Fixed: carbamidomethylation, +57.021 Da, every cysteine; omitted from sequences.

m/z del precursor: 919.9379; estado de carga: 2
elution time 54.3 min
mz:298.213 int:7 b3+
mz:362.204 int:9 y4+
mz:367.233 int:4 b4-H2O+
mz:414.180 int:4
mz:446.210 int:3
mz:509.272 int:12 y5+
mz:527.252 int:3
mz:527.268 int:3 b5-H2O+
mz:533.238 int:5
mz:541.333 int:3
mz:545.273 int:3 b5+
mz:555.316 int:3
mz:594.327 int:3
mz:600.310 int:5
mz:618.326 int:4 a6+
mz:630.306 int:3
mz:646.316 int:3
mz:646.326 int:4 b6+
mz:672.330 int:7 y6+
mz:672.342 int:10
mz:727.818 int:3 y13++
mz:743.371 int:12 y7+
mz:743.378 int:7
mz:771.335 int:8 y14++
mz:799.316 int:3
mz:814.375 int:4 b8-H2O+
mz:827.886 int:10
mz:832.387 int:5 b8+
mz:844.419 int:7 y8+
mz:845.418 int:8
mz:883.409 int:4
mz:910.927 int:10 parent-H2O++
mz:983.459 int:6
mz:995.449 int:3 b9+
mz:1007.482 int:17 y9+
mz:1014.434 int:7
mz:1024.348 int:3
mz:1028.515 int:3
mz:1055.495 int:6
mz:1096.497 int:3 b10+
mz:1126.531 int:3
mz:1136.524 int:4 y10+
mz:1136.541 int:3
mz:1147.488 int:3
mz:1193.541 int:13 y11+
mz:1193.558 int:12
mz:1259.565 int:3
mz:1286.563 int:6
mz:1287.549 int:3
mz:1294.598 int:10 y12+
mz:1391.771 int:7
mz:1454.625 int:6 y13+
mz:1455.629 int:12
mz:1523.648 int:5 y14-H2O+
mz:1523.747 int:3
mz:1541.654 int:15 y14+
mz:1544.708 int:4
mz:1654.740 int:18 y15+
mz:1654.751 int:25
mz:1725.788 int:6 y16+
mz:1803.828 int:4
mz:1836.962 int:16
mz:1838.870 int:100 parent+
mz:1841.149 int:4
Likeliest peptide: LALSCTGEYTAYFGGTK (confidence 99%)
Elemental formula: C82H123N19O27S
Calculated monoisotopic mass: 1837.8557 Da
Bond coverage: 13 of 16
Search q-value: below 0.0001
Order taken from the database: G14-K17

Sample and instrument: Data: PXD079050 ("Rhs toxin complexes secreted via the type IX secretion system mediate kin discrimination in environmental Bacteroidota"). Taxonomy: Chryseobacterium nematophagum. The sample: material: culture supernatant (secreted proteins); genotype: wild type; time: overnight culture; extract: TCA precipitation. For digestion, trypsin was used. Instrument = timsTOF HT.